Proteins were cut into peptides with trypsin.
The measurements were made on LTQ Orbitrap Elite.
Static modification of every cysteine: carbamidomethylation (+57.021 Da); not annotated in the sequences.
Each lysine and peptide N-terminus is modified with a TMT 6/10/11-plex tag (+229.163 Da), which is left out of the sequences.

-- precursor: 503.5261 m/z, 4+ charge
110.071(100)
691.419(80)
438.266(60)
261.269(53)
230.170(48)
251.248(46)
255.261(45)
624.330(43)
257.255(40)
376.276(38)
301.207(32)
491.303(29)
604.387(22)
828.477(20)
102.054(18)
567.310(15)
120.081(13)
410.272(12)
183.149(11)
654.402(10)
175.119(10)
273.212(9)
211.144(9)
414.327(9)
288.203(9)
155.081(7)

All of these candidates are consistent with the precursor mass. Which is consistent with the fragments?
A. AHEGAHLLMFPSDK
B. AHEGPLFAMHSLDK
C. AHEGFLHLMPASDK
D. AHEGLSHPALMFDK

B, that is, AHEGPLFAMHSLDK. Count of matched b and y ions: 6 for A, 9 for B, 6 for C and 6 for D.

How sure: confident, 99%
Matched peaks: E immonium (102.05), H immonium (110.07), F immonium (120.08), GP internal (155.08), PL-CO internal (183.15), PL internal (211.14), intact tag (230.17), a1 (273.21), b1 (301.21), y1 (376.28), a2 (410.27), b2 (438.27), y2 (491.30), b3 (567.31), y3 (604.39), b4 (624.33), y4 (691.42), y5 (828.48)